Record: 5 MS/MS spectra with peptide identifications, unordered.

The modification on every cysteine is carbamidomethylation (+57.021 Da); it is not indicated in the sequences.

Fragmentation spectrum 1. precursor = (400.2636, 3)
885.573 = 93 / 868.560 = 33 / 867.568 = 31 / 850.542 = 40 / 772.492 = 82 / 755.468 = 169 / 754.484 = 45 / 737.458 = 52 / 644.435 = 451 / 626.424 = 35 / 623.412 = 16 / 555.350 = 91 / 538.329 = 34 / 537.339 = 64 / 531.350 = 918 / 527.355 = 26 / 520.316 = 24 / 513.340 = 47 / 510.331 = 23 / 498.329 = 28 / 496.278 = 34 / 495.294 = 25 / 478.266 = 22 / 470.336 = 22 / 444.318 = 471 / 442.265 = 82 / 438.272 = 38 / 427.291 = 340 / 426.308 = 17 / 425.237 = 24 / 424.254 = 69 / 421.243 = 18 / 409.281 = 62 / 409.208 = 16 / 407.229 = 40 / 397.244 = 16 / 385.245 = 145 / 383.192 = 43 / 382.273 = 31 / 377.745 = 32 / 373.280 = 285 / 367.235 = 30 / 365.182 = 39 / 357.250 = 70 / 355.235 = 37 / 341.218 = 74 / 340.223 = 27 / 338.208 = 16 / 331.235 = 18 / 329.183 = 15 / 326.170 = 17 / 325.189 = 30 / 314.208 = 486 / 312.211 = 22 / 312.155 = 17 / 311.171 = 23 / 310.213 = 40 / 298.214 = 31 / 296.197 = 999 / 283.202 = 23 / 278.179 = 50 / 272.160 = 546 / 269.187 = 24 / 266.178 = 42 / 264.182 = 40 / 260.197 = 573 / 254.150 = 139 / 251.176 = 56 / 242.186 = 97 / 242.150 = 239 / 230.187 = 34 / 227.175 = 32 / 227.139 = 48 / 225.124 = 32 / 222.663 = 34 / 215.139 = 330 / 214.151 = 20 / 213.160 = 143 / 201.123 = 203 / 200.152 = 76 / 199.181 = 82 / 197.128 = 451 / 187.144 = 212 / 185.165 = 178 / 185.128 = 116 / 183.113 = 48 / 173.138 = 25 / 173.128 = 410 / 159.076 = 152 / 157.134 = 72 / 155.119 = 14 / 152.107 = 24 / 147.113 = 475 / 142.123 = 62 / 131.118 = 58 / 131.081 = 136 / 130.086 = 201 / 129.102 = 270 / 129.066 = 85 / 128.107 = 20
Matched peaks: 129.102 -> y1-H2O, 130.086 -> y1-NH3, 131.081 -> internal-SA-CO, 147.113 -> y1, 157.134 -> internal-AL-CO, 159.076 -> internal-SA, 173.128 -> internal-TV-CO, 183.113 -> internal-TV-H2O, 185.128 -> internal-AL, 185.165 -> internal-VL-CO, 187.144 -> y3^2, 197.128 -> b2-H2O, 199.181 -> internal-LL-CO, 201.123 -> internal-TV, 213.160 -> internal-VL, 214.151 -> y4-NH3^2, 215.139 -> b2, 222.663 -> y4^2, 227.175 -> internal-LL, 242.150 -> internal-LQ, 242.186 -> y2-H2O, 254.150 -> internal-LSA-H2O, 260.197 -> y2, 266.178 -> y5^2, 272.160 -> internal-LSA, 296.197 -> b3-H2O, 298.214 -> internal-ALL, 311.171 -> internal-QLS-H2O, 314.208 -> b3, 329.183 -> internal-QLS, 341.218 -> internal-VLQ, 355.235 -> internal-LQL, 373.280 -> y3, 377.745 -> y7-H2O^2, 385.245 -> internal-LSAL, 409.281 -> b4-H2O, 426.308 -> y4-H2O, 427.291 -> b4, 442.265 -> internal-TVLQ, 444.318 -> y4, 513.340 -> y5-H2O, 527.355 -> a5, 531.350 -> y5, 537.339 -> b5-H2O, 555.350 -> b5, 626.424 -> y6-H2O, 644.435 -> y6, 737.458 -> b7-H2O, 754.484 -> y7-H2O, 755.468 -> b7, 772.492 -> y7, 867.568 -> y8-H2O, 885.573 -> y8
Rank 1: ITVLQLSALLK
P(correct): 99%
Protein: Protein purity of essence (LOC113494523, A0A7E5VK81)

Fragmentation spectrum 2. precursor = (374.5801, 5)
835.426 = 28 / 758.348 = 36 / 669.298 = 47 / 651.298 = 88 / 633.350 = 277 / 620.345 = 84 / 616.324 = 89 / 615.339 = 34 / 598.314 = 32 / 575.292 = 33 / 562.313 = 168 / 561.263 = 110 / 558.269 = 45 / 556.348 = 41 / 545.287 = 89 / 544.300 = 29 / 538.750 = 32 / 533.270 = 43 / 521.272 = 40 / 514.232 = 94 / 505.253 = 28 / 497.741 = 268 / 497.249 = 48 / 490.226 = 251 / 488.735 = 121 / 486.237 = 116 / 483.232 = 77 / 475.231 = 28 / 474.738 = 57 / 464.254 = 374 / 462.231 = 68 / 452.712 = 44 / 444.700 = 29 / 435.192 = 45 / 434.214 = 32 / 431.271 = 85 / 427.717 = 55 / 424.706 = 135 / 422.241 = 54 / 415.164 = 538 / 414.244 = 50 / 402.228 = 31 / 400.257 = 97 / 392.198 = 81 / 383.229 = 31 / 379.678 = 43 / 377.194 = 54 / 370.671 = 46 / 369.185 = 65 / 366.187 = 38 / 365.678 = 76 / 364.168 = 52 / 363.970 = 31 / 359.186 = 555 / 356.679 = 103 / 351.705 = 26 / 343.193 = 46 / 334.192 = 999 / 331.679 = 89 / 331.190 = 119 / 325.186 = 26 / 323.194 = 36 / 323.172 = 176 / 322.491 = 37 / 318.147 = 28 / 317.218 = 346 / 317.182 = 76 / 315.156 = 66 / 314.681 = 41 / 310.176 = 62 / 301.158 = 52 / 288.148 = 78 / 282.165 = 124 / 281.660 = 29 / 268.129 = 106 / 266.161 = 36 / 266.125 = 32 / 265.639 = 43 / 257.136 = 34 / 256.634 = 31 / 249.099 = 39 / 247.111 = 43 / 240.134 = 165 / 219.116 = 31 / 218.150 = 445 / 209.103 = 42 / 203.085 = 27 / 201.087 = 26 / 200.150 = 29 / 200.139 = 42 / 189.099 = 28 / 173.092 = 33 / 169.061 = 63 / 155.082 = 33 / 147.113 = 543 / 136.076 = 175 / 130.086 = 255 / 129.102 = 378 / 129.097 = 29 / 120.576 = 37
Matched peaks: 129.102 -> y1-H2O, 130.086 -> y1-NH3, 136.076 -> imm Y, 147.113 -> y1, 266.161 -> b2, 288.148 -> y4^2, 310.176 -> y2, 315.156 -> b5^2, 356.679 -> y5^2, 370.671 -> b6-H2O^2, 379.678 -> b6^2, 392.198 -> y6^2, 427.717 -> y7^2, 435.192 -> b7-H2O^2, 483.232 -> y8-NH3^2, 558.269 -> b4, 575.292 -> y4, 758.348 -> b6
Rank 1: HKYEAEEQAAHQHYK
P(correct): 98%
Protein: Breast cancer metastasis-suppressor 1-like protein (LOC113503653, A0A7E5WMY6)

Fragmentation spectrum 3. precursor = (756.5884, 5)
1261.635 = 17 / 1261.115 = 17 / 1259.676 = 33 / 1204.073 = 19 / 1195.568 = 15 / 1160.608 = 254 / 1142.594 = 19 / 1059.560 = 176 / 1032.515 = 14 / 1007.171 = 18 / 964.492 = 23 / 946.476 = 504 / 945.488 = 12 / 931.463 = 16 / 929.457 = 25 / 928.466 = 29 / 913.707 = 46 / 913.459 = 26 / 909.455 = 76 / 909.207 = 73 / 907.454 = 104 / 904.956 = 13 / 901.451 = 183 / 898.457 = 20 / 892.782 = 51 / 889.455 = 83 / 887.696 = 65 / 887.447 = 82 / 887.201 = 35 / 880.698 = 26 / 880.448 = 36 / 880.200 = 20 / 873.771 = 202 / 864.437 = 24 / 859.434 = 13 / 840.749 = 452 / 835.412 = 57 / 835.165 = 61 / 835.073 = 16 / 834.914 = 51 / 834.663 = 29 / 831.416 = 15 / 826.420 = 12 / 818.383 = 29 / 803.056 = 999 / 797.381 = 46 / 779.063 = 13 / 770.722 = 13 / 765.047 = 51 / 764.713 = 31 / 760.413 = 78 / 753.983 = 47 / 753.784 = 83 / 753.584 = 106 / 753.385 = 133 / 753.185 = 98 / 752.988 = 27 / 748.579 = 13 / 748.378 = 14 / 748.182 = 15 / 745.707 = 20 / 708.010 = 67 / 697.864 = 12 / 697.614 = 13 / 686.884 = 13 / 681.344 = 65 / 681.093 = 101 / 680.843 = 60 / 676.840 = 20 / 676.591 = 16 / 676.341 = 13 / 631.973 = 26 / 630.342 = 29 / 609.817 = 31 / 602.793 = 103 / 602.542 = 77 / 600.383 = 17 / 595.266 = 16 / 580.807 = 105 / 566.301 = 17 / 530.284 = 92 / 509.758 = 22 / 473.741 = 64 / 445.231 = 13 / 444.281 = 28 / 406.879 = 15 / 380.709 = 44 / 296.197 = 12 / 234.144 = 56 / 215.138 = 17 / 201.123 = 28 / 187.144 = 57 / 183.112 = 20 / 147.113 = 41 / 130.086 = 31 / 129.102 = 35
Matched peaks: 129.102 -> y1-H2O, 130.086 -> y1-NH3, 147.113 -> y1, 183.112 -> internal-LS-H2O, 187.144 -> internal-TI-CO, 201.123 -> internal-LS, 215.138 -> internal-TI, 234.144 -> y2, 380.709 -> y6^2, 406.879 -> b10^3, 444.281 -> y4, 445.231 -> y7^2, 473.741 -> y8^2, 509.758 -> b8^2, 530.284 -> y9^2, 566.301 -> b9^2, 580.807 -> y10^2, 600.383 -> y5, 609.817 -> b10^2, 630.342 -> y11^2, 631.973 -> b15^3, 686.884 -> y12^2, 708.010 -> b17^3, 745.707 -> b18^3, 752.988 -> precursor-H2O^5, 753.185 -> precursor-NH3^5, 753.385 -> precursor-NH3^5 isotope, 753.584 -> precursor-NH3^5 2nd isotope, 753.784 -> precursor-NH3^5 3rd isotope, 760.413 -> y6, 764.713 -> b19^3, 765.047 -> b19^3 isotope, 803.056 -> b20^3, 840.749 -> b21^3, 873.771 -> b22^3, 889.455 -> y7, 907.454 -> b23^3, 928.466 -> y8-H2O, 929.457 -> y8-NH3, 946.476 -> y8, 1007.171 -> b26^3, 1059.560 -> y9, 1142.594 -> y10-H2O, 1160.608 -> y10, 1195.568 -> b20-NH3^2, 1204.073 -> b20^2, 1259.676 -> y11
Rank 1: RHRNMSVHLSPCFRDVELGDIVTIGECRPLSK
P(correct): 99%
Protein: Small ribosomal subunit protein uS17 (LOC113499276, A0A7E5W4F0)

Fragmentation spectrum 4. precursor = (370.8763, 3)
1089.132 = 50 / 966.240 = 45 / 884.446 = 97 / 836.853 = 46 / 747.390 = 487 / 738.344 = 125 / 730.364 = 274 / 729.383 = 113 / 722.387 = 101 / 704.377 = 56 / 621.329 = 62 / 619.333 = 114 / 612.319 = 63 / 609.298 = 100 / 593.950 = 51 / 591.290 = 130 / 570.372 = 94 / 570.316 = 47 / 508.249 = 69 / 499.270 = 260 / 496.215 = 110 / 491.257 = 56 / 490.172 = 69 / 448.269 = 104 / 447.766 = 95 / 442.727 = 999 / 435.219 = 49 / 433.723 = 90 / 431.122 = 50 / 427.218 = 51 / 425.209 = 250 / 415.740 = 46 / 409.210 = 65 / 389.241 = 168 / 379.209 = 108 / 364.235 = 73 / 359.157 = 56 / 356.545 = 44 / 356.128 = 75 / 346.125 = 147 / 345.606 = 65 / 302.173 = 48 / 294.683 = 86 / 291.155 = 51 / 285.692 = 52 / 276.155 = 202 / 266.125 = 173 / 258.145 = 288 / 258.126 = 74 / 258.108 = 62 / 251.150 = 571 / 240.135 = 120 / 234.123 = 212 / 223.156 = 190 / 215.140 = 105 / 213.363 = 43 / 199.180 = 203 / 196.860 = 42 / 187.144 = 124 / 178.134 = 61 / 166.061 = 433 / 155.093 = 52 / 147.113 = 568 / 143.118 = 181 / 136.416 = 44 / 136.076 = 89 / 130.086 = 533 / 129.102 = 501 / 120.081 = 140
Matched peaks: 129.102 -> y1-H2O, 130.086 -> y1-NH3, 147.113 -> y1, 187.144 -> internal-TL-CO, 199.180 -> a2, 215.140 -> internal-TL, 223.156 -> internal-IH-CO, 251.150 -> internal-IH, 258.108 -> internal-QE, 258.145 -> y2-H2O, 266.125 -> internal-HQ, 276.155 -> y2, 359.157 -> internal-QET, 364.235 -> b3, 379.209 -> internal-IHQ, 389.241 -> y3, 433.723 -> y7-H2O^2, 442.727 -> y7^2, 496.215 -> internal-HQET, 499.270 -> y8^2, 508.249 -> internal-IHQE, 619.333 -> y5, 621.329 -> b5, 704.377 -> b6-H2O, 722.387 -> b6, 729.383 -> y6-H2O, 730.364 -> y6-NH3, 747.390 -> y6, 884.446 -> y7
Rank 1: IIHQETLEK
P(correct): 99%
Protein: Transforming acidic coiled-coil-containing protein 2-like (LOC113498922, A0A7E5W2Z2)

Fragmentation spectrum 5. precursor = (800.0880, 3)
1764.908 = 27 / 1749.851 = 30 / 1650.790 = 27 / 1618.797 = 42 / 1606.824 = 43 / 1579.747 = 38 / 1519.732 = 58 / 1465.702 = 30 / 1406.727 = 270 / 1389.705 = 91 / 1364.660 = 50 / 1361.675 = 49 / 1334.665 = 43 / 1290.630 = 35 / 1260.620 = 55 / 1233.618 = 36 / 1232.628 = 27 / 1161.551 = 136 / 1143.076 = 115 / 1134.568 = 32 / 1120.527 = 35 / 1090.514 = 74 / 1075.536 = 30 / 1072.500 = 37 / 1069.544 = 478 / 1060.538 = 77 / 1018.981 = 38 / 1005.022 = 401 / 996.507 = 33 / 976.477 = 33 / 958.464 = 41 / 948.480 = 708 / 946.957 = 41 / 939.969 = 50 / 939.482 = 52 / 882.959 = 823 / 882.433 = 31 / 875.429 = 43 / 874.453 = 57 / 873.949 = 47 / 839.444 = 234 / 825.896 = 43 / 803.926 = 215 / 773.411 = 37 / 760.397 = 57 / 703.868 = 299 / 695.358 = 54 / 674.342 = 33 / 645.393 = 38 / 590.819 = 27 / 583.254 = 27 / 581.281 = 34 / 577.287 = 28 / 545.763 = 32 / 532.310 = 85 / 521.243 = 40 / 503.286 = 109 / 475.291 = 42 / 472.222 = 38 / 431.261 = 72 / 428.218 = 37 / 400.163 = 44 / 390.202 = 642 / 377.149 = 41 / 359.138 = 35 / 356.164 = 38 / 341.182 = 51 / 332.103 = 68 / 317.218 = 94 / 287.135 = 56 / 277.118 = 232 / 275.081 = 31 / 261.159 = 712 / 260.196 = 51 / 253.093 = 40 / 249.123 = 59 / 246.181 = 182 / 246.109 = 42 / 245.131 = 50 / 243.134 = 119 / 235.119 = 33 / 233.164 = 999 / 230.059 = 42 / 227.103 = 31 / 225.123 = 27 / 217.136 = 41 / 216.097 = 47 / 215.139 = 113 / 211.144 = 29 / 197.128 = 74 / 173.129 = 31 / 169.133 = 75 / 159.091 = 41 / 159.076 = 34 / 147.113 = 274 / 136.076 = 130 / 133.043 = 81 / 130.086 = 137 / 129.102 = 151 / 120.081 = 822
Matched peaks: 120.081 -> imm F, 129.102 -> y1-H2O, 130.086 -> y1-NH3, 136.076 -> imm Y, 147.113 -> y1, 159.076 -> internal-SA, 197.128 -> internal-LT-H2O, 211.144 -> internal-IP, 215.139 -> internal-LT, 216.097 -> internal-TN, 217.136 -> internal-LM-CO, 225.123 -> internal-EL-H2O, 227.103 -> internal-PE, 233.164 -> a2, 243.134 -> internal-EL, 245.131 -> internal-LM, 246.109 -> internal-SAS, 246.181 -> y2, 249.123 -> internal-FE-CO, 261.159 -> b2, 277.118 -> internal-FE, 287.135 -> internal-TNA, 317.218 -> y3, 377.149 -> internal-MSAS, 390.202 -> b3, 431.261 -> y4, 475.291 -> a4, 503.286 -> b4, 521.243 -> internal-FELM, 532.310 -> y5, 590.819 -> y10^2, 645.393 -> y6, 695.358 -> y12-NH3^2, 703.868 -> y12^2, 803.926 -> y14^2, 839.444 -> y15^2, 873.949 -> y16-H2O^2, 874.453 -> y16-NH3^2, 882.959 -> y16^2, 939.482 -> y17-H2O^2, 939.969 -> y17-NH3^2, 948.480 -> y17^2, 996.507 -> y18-NH3^2, 1005.022 -> y18^2, 1060.538 -> y19-H2O^2, 1069.544 -> y19^2, 1134.568 -> y20-NH3^2, 1143.076 -> y20^2, 1389.705 -> y12-NH3, 1406.727 -> y12, 1764.908 -> y16
Rank 1: LFELMSASIPERESYLTNAVK
P(correct): 90%
Protein: Golgi to ER traffic protein 4 homolog (LOC113492173, A0A7E5VAL3)

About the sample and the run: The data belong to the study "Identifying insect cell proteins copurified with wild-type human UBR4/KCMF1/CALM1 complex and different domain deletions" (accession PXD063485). Sample species: Trichoplusia ni. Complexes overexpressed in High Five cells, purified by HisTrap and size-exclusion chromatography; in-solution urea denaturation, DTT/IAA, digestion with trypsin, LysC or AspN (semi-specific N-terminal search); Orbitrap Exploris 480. Experimental condition: strain: High Five cells; material: purified recombinant human UBR4/KCMF1/CALM1 complex with copurified insect proteins; extract: HisTrap affinity and size-exclusion purification. Proteolysis was carried out with trypsin. Instrument used: Orbitrap Exploris 480. Fragmentation used: HCD.